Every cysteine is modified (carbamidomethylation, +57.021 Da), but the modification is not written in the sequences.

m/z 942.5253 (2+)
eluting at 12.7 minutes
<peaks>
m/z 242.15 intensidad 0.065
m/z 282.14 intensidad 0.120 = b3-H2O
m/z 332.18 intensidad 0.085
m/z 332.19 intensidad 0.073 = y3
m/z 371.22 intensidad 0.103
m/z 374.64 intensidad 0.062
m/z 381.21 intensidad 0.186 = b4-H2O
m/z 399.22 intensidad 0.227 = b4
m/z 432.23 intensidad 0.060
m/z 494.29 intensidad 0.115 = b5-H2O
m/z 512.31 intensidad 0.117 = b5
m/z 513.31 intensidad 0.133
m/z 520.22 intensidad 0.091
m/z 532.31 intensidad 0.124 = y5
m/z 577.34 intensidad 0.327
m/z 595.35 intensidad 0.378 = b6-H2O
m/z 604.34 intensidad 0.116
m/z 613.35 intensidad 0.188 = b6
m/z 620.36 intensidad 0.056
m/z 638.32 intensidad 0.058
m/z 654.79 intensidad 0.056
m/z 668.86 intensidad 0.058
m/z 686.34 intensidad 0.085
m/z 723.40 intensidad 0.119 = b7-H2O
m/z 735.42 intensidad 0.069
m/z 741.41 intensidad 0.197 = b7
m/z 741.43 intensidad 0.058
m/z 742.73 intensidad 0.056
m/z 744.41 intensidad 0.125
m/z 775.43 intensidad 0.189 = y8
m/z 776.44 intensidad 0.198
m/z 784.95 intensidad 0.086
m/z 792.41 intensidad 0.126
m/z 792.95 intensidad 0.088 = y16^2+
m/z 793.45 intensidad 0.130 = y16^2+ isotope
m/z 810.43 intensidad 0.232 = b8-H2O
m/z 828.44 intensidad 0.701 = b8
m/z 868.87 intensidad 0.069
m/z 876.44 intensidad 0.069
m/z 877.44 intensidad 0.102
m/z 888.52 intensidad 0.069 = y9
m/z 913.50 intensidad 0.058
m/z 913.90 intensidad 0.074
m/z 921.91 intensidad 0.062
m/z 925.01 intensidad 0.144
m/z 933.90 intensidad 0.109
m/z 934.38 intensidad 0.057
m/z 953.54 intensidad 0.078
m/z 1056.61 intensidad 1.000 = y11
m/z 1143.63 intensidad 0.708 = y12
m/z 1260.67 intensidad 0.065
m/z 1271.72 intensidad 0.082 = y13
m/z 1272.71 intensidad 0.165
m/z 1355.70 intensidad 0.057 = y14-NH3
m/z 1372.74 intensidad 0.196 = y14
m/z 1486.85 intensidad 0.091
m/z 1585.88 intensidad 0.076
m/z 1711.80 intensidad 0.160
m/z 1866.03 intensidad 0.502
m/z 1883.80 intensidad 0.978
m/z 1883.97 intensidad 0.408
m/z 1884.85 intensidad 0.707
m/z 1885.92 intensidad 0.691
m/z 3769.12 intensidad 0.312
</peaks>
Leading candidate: GEIVLTQSPAITAASLGQK
Certainty: high
PTMs: none; Elemental formula: C82H142N22O28; Precursor error: -0.2 ppm; Protein: Immunoglobulin kappa variable 4-86 (Igkv4-86, A0A0G2JGE7); Protein positions: 20-38; Order not fixed by the main ion series: G1-I3, P9-A10, T12-A14, S15-L16, G17-K19

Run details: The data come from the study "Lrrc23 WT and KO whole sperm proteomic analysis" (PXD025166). The sample was taken from Mus musculus. The study asks how loss of LRRC23, a protein needed to stabilise the sperm axoneme, changes the sperm proteome. Whole sperm from Lrrc23 wild-type and knockout mice were compared by label-free proteomics, one run per genotype. Digestion was done with trypsin. Acquisition instrument: timsTOF Pro.